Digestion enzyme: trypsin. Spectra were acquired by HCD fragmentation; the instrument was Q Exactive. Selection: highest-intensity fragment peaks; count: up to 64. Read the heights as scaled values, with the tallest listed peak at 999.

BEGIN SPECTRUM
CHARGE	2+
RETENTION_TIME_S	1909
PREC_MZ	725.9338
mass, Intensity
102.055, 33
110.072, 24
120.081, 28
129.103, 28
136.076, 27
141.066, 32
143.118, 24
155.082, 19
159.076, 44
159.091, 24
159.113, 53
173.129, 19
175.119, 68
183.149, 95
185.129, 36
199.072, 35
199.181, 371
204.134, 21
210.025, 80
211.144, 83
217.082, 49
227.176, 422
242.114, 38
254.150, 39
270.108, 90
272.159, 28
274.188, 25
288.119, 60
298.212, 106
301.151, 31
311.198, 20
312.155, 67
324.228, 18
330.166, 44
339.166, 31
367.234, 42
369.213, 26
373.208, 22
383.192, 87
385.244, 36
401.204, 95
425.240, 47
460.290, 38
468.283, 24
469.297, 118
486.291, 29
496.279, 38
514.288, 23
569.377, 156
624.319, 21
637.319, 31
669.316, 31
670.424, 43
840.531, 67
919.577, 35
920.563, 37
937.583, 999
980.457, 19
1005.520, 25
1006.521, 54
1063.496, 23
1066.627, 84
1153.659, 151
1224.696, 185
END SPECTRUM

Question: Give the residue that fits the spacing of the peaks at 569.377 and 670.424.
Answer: Difference 101.047, in line with threonine (T) (residue mass 101.048).

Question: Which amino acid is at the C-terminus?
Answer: R, arginine.

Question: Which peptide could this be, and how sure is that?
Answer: ILASEPLGTPVVVR (99%)

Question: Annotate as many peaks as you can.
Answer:
E immonium: 102.055
int. AS-H2O: 141.066
int. AS: 159.076
y1: 175.119
int. PL-CO: 183.149
int. LA: 185.129
int. SE-H2O: 199.072
a2: 199.181
int. PL: 211.144
int. SE: 217.082
b2: 227.176
int. LAS-H2O: 254.150
int. ASE-H2O: 270.108
int. LAS: 272.159
y2: 274.188
int. ASE: 288.119
b3: 298.212
b4-H2O: 367.234
int. PLGT: 369.213
b4: 385.244
int. LASE: 401.204
y9-H2O^2: 460.290
y9^2: 469.297
a5: 486.291
b5-H2O: 496.279
b5: 514.288
y5: 569.377
y6: 670.424
y8: 840.531
y9-H2O: 919.577
y9-NH3: 920.563
y9: 937.583
y10: 1066.627
y11: 1153.659
y12: 1224.696

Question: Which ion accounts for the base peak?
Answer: m/z 937.583 corresponds to y9, i.e. the last 9 residues (PLGTPVVVR), charge 1+.

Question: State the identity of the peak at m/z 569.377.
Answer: m/z 569.377 corresponds to y5, i.e. the last 5 residues (PVVVR), charge 1+.

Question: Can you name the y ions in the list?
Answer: y1, y2, y5, y6, y8, y9, y10, y11 and y12.

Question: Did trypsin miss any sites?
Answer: No site was missed.